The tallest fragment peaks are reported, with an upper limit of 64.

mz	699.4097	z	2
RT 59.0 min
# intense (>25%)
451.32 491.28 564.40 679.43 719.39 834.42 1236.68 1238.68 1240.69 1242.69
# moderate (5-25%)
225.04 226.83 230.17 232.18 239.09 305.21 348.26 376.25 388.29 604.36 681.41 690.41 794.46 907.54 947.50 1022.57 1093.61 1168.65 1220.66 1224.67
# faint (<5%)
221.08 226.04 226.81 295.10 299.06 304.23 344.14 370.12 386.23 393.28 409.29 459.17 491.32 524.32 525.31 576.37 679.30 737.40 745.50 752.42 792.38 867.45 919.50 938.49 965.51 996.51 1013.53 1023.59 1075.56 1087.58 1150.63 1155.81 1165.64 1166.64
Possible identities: {"[TMTpro]-ADLDDIK[TMTpro]": "60%", "[TMTpro]-ADIDDLK[TMTpro]": "35%"}
I/L variants: identical fragment masses.
Labelled peaks (top candidate): y1 at 451.32, y2 at 564.40, y3 at 679.43, y4 at 794.46, y5 at 907.54, y6 at 1022.57, b1 at 376.25, b2 at 491.28, b3 at 604.36, b4 at 719.39, b5 at 834.42, b6 at 947.50, a1 at 348.26, a3 at 576.37, a6 at 919.50, prec-H2O++ at 690.41, internal-DLD at 344.14, internal-DLDD at 459.17, cleaved tag at 305.21

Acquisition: Digested with trypsin. MS instrument: Orbitrap Fusion Lumos.